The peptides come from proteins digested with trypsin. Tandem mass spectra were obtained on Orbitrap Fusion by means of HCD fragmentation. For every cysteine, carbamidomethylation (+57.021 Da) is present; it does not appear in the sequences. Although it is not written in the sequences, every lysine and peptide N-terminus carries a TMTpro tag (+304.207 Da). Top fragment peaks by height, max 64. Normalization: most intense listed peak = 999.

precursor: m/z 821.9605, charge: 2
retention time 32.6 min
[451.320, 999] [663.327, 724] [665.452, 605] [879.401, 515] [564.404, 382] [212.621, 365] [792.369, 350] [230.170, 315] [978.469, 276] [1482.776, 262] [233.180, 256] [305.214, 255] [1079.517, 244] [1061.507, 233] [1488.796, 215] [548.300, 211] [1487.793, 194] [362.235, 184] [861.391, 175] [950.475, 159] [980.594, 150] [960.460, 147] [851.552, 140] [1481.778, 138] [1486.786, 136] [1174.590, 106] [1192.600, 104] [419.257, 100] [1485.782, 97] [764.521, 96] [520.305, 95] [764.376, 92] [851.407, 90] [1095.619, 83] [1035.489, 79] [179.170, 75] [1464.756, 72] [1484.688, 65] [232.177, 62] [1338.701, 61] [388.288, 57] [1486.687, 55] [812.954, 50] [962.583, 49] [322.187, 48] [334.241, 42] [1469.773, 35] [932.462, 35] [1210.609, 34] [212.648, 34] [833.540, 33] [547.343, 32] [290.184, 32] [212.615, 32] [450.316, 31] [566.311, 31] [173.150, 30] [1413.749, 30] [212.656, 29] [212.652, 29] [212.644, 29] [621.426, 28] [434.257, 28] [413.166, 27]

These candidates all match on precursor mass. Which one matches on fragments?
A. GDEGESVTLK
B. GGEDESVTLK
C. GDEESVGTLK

GGEDESVTLK, option B. How many b and y ions match? 13 for A, 16 for B and 7 for C.

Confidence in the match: high
Ion assignments:
  305.214 tag ion
  334.241 a1
  362.235 b1
  419.257 b2
  451.320 y1
  520.305 a3
  548.300 b3
  564.404 y2
  663.327 b4
  665.452 y3
  764.376 a5
  764.521 y4
  792.369 b5
  812.954 p-18^2
  833.540 y5-18
  851.407 a6
  851.552 y5
  861.391 b6-18
  879.401 b6
  950.475 a7
  960.460 b7-18
  962.583 y6-18
  978.469 b7
  980.594 y6
  1061.507 b8-18
  1079.517 b8
  1095.619 y7
  1174.590 b9-18
  1192.600 b9